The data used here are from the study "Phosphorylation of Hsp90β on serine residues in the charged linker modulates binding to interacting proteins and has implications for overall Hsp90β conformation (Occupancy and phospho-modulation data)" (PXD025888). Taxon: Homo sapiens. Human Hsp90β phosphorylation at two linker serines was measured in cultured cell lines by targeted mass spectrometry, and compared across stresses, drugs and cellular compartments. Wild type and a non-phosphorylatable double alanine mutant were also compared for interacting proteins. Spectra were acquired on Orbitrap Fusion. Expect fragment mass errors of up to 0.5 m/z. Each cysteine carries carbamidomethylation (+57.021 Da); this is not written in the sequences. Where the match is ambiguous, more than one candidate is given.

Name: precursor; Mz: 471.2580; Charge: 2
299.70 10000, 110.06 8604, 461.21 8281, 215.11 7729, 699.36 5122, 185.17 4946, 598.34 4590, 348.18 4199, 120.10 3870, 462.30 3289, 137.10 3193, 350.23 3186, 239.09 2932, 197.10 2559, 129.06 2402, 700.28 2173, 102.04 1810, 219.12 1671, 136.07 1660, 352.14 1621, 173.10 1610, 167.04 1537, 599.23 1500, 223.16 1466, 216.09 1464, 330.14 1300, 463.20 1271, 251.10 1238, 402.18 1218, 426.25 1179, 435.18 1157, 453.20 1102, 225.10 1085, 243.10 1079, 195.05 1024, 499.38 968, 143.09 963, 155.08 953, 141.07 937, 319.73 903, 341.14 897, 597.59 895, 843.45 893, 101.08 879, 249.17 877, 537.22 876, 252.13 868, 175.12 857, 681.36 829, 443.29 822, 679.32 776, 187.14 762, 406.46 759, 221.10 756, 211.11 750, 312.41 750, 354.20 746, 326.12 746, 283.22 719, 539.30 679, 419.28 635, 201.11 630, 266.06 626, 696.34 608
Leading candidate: ELTHIYR[+10.0083] (prob. 0.99)
Formula: C36[13C]6H66N8[15N]4O12
Mass error: +0.9 ppm
Intensity explained: 57%
Cleavages seen: 5 of 6
Protein: Oxysterol-binding protein 1 (OSBP, P22059)
Precursor neutral mass: 940.501 Da
Stretches of unproven order: E1-L2
Fragment matches: 102.04 a1 | 110.06 imm. H | 136.07 imm. Y | 167.04 y1-H2O | 185.17 y1 | 215.11 a2 | 225.10 b2-H2O | 243.10 b2 | 299.70 y4²⁺ | 326.12 b3-H2O | 330.14 y2-H2O | 348.18 y2 | 350.23 y5²⁺ | 443.29 y3-H2O | 453.20 a4 | 461.21 y3 | 598.34 y4 | 599.23 y4 13C | 681.36 y5-H2O | 699.36 y5 | 700.28 y5 13C